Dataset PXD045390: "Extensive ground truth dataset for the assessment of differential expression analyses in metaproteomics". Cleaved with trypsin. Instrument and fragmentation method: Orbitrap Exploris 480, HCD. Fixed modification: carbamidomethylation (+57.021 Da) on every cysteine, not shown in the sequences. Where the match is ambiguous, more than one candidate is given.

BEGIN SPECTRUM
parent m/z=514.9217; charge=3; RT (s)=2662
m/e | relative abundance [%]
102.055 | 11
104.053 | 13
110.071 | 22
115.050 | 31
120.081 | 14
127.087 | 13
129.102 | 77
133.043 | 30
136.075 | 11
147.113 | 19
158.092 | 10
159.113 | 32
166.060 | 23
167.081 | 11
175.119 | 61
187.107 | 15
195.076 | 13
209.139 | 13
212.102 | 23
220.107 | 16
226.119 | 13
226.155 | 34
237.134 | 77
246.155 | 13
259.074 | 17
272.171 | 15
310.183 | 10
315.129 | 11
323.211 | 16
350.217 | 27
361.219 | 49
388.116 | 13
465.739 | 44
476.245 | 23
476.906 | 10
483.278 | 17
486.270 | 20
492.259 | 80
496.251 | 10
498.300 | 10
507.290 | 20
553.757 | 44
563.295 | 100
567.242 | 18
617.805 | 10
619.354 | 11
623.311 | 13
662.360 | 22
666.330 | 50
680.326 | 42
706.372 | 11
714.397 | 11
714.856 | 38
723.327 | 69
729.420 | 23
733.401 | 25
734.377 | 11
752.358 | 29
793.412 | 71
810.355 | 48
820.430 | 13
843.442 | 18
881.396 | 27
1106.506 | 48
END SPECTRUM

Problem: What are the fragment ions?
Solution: y(1) +R (175.119), y(3) +SV (361.219), y(4) +M (492.259), y(5) +A (563.295), y(6) +C (723.327), y(7) +S (810.355), y(8) +A (881.396), y(10) +PQ (1106.506), y(10)^2 (553.757), y(11)^2 +K (617.805), y(12)^2 +P (666.330), y(13)^2 +P (714.856), y(13)^3 (476.906), b(2) +GG (115.050), b(3) +P (212.102), b(7) (662.360), b(8) +A (733.401), b(9) +S (820.430), y(1)-NH3 (158.092), internal-SV-CO (159.113), internal-SV (187.107), internal-PQ (226.119), internal-PK (226.155), internal-PPKPQA (619.354), immonium M (104.053), immonium C(cam) (133.043)

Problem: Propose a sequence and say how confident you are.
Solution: GGPPKPQASCAMSVR (0.99)